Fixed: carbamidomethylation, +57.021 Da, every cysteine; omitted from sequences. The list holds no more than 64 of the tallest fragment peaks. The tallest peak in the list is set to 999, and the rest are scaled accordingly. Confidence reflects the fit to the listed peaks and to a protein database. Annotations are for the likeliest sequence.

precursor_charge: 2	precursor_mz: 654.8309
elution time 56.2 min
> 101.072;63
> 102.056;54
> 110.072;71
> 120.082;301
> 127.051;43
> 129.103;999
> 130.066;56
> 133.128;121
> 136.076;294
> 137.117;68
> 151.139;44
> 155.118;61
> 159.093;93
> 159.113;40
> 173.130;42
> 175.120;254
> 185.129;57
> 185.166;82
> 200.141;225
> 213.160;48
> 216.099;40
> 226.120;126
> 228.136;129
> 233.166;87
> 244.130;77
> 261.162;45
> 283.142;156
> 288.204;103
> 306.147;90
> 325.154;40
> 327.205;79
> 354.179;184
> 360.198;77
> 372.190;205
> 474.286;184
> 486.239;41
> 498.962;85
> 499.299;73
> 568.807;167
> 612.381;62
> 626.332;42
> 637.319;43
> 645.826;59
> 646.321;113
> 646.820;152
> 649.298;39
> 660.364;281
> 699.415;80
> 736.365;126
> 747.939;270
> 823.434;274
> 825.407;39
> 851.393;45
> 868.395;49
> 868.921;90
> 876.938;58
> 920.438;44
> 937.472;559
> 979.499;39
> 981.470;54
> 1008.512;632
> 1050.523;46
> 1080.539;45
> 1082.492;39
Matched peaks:
136.076: imm Y
159.093: imm W
175.120: y1
200.141: internal-KA
244.130: internal-DK
283.142: b3-H2O
288.204: y2
325.154: b6++
354.179: b4-H2O
372.190: b4
474.286: y3
486.239: b5
568.807: y8++
645.826: prec-H2O++
646.321: prec-NH3++
646.820: prec-NH3++ isotope
649.298: b6
660.364: y4
823.434: y5
920.438: y6-NH3
937.472: y6
1008.512: y7
Likeliest peptide: GDKANYWWLR, 0.99
PTMs: none
Backbone bonds with an ion: 8 of 9
Protein match: Bifunctional purine biosynthesis protein ATIC (ATIC, P31939)
Residues: 459-468
Organism: Homo sapiens
Residues whose order the peaks leave open: G1-D2

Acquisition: Sample species: Homo sapiens. Experimental condition: extract: whole proteome; method: triplex SILAC (light/medium/heavy), basic reversed-phase fractionation, Q Exactive; silac mix: light DMSO, medium lenalidomide 1 uM, heavy lenalidomide 10 uM; fraction: 15. Fragmented by HCD.